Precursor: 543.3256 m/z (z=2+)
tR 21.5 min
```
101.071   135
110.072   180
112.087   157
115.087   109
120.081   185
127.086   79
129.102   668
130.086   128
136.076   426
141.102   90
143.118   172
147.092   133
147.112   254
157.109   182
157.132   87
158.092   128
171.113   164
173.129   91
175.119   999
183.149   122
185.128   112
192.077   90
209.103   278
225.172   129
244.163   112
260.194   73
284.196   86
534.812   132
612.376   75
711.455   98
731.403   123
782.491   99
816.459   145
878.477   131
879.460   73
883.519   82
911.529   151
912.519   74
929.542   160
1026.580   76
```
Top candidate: RIAAISVAER
ID confidence: 99%
Molecular formula: C46H84N16O14 | Precursor error: +1.2 ppm | Backbone bonds with an ion: 6 of 9 | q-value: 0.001 | Order not shown by the fragments: A3-S6
What each peak is:
mz,ion
112.087,imm(R-NH3)
157.109,y1-H2O+
158.092,y1-NH3+
175.119,y1+
534.812,p-NH3++
612.376,b6+
711.455,b7+
782.491,b8+
816.459,y8+
911.529,b9+
912.519,y9-NH3+
929.542,y9+

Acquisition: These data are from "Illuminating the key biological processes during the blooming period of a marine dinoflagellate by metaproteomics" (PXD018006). Sample organism: Prorocentrum donghaiense. Sample details: material: cells (field phytoplankton); setting: coastal sea, dinoflagellate bloom area; extract: tryptic peptides, high-pH reversed-phase fraction. Protease used: trypsin. The measurements used Q Exactive HF as the mass spectrometer and HCD for fragmentation.